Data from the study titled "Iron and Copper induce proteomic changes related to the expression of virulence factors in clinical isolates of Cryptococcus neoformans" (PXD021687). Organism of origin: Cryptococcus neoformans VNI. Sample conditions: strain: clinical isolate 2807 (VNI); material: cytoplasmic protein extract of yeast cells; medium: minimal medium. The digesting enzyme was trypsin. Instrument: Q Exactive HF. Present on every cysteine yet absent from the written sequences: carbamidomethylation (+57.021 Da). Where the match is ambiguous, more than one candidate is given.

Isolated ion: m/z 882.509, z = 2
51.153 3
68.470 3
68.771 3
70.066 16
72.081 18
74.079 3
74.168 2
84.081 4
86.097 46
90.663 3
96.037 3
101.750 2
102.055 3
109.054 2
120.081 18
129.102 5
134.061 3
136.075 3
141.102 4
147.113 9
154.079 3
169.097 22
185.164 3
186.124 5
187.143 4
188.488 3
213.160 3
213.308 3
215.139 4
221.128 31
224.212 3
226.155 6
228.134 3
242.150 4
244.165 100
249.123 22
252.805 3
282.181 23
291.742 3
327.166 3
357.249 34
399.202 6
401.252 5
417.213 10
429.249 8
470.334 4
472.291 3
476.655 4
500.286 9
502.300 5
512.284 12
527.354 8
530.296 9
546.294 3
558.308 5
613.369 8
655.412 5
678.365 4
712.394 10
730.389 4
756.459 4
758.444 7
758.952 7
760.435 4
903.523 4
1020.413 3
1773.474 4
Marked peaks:
mz,ion
70.066,P immonium
84.081,K-NH3 immonium
86.097,L/I immonium
120.081,F immonium
129.102,y1-H2O
141.102,int. PA-CO
147.113,y1
169.097,int. PA
221.128,a2
226.155,y2-H2O
244.165,y2
249.123,b2
282.181,int. PAL
357.249,y3
399.202,b4-H2O
417.213,b4
429.249,int. FPAL
470.334,y4
500.286,int. PALFA
502.300,a5
512.284,b5-H2O
527.354,y5
530.296,b5
613.369,int. PALFAL
655.412,y6
730.389,b7-H2O
756.459,y7
758.444,y14++
758.952,y14++ isotope
903.523,y8
Call: TFPALFALFTQGLLPK
Confidence: confident
Modifications: none; Formula: C88H134N18O20; Calculated mass: 1763.0022 Da; Explained intensity: 76%; Protein match: Glucose-6-phosphate 1-dehydrogenase (CNAG_03245, J9VSV4); Protein positions: 42-57; Protein's organism: Cryptococcus neoformans; Neutral mass: 1763.003 Da